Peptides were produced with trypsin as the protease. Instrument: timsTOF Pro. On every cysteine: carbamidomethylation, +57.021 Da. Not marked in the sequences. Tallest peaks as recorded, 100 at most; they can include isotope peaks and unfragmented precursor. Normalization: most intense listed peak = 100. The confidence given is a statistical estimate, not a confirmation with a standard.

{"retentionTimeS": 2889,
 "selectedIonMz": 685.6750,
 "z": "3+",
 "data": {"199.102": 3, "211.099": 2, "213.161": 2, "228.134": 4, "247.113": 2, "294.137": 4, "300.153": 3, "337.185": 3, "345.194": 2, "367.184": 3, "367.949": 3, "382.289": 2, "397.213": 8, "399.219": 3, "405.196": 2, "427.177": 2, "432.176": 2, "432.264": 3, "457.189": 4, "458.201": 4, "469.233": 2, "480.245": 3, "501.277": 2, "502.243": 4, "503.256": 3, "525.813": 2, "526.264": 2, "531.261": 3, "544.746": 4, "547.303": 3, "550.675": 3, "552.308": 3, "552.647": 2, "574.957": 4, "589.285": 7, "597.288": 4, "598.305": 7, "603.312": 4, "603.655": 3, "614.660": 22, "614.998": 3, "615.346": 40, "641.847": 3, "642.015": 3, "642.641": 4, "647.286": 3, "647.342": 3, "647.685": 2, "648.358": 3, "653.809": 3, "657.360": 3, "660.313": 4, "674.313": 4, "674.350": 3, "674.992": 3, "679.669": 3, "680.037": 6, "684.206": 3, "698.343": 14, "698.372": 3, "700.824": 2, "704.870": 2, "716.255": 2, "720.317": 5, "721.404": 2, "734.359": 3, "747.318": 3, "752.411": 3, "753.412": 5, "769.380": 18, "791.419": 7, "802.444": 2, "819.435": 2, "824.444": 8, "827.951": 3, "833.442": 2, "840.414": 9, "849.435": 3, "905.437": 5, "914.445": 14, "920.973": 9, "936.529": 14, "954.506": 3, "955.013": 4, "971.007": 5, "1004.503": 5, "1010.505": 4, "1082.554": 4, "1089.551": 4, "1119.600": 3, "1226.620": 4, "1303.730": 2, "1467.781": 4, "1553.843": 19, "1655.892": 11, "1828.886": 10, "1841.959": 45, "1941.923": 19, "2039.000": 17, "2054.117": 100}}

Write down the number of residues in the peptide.
Its length is 19 residues.

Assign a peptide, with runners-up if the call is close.
LNSCLEEKAGLAATAESYK
Reliability: near certain, 99%

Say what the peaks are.
  228.134 b2
  397.213 y3
  457.189 b4-H2O
  597.288 y5
  679.669 precursor-H2O(3+)
  698.343 y6
  734.359 y14(2+)
  769.380 y7
  840.414 y8
  905.437 y17-H2O(2+)
  914.445 y17(2+)
  1010.505 y10
  1941.923 y18
Probably co-isolated: IVGETGGKDFIIAHPSANVK, charge 3, m/z 685.04; its peaks: b2 213.161, y6 615.346, y7 752.411, y9 936.529, b10 1004.503, y15 1553.843